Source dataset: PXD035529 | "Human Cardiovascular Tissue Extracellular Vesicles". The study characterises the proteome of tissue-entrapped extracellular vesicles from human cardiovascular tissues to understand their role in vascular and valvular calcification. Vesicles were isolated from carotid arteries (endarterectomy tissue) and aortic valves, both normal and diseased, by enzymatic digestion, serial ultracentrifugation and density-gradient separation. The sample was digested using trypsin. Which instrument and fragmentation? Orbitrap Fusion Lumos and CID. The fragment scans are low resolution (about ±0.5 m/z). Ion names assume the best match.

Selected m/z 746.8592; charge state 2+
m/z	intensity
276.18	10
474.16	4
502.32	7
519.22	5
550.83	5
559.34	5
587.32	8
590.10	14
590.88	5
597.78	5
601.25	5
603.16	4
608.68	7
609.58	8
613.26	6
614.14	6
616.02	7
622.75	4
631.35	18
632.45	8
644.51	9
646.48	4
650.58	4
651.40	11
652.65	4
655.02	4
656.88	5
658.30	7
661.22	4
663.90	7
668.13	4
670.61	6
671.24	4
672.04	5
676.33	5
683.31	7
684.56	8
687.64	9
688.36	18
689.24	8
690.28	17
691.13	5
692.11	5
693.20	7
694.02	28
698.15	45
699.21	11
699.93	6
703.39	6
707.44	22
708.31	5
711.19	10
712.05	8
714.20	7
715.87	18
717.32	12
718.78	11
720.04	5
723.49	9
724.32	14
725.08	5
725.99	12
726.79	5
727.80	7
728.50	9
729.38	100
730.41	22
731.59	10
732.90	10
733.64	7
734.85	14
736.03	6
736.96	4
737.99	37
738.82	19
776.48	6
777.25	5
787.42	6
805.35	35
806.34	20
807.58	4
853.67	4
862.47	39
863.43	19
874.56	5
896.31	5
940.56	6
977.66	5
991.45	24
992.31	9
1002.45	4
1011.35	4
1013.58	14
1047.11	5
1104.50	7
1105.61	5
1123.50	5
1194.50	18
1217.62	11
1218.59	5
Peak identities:
mz,ion
805.35,y7
862.47,y8 +G
991.45,y9 +E
1104.50,y10 +L
1217.62,y11 +L
276.18,b2 +FQ
502.32,b4 +LL
631.35,b5 +E
688.36,b6 +G
690.28,y6-H2O
787.42,y7-H2O
613.26,b5-H2O
737.99,prec-H2O^2
632.45,b5+i
689.24,b6+i
691.13,y6-H2O+i
806.34,y7+i
863.43,y8+i
992.31,y9+i
1105.61,y10+i
1218.59,y11+i
What it could be: {"FQLLEGPPESM(+31.99)GR": "highly likely, 85%"}
Modified residues: dioxidation on M11
Chemical formula: C64H101N17O22S
Backbone bonds with an ion: 5 of 12
Source protein: Rab GDP dissociation inhibitor alpha (GDI1, P31150)
Taxon: Homo sapiens
Residues whose order the peaks leave open: F1-Q2, P7-R13